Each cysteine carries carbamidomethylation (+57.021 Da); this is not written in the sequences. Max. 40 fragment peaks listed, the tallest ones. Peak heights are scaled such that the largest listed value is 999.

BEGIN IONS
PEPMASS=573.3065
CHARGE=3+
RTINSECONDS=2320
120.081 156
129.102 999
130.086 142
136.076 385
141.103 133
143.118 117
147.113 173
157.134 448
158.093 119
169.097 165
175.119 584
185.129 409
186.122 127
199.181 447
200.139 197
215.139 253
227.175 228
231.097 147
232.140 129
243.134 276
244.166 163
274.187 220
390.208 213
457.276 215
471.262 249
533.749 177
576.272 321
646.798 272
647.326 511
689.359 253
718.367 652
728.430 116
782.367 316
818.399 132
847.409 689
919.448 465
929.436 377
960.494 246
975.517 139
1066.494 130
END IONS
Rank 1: AKLLPEHFSEYEVR
Confidence in the match: 90%
Lower-ranked matches: none found
Mods: none; Molecular formula: C79H120N20O23; Matched intensity: 26%; Neutral mass: 1716.898 Da; Order taken from the database: A1-K2, P5-E6, S9-E12
Assigned peaks: 120.081: imm F, 136.076: imm Y, 158.093: y1-NH3, 175.119: y1, 200.139: b2, 274.187: y2, 533.749: y8^2+, 646.798: y10^2+, 782.367: y6, 929.436: y7, 1066.494: y8

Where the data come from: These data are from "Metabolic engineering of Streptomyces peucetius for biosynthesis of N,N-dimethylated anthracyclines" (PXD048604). The sample was prepared from Streptomyces peucetius subsp. caesius. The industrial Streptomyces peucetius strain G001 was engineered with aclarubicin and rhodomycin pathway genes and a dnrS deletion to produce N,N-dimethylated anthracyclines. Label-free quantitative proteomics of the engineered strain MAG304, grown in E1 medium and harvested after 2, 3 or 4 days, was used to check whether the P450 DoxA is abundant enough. Digestion: trypsin. Spectra were acquired by HCD fragmentation; the instrument was Q Exactive HF.